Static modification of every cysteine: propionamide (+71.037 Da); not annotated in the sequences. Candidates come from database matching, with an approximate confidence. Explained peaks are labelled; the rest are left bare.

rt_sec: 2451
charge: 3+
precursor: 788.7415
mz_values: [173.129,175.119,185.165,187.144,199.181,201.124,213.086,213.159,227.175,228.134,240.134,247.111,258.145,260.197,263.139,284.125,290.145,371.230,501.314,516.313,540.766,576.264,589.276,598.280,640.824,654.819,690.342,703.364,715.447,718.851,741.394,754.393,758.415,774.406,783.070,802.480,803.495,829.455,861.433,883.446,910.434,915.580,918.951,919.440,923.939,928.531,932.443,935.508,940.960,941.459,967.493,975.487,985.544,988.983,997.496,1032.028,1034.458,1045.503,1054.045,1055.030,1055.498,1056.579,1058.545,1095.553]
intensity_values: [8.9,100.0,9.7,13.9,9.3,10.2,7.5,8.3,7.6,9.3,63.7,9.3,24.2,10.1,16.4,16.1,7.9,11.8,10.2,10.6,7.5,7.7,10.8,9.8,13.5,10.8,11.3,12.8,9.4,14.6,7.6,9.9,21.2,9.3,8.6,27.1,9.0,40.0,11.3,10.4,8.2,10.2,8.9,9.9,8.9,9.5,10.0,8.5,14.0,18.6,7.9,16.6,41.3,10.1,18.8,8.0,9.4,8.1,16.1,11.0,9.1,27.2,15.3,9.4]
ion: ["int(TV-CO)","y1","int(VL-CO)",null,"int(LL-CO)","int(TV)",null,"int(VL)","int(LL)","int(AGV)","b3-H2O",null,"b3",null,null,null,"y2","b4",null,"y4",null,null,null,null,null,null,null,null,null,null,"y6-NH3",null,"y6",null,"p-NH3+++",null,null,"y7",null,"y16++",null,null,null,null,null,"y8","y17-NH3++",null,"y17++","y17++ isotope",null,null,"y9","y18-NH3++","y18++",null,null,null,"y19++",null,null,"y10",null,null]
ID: GTVLLDLQETSLAGVANQLLDR + a calcium ion in place of two protons (+37.947 Da) (site open), strong
Protein: Band 3 anion transport protein (SLC4A1, P02730)
Residues: 117-138
Measured neutral mass: 2363.203 Da

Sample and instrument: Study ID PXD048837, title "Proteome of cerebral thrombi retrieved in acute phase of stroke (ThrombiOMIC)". The sample material stems from Homo sapiens. Experimental condition: material: cerebral thrombus; clinical group: acute ischemic stroke with large vessel occlusion; treatment: mechanical thrombectomy; extract: gel portion 130-40 kDa, in-gel tryptic digest. Peptides were generated by digestion with trypsin. Recorded with HCD fragmentation (instrument: Q Exactive).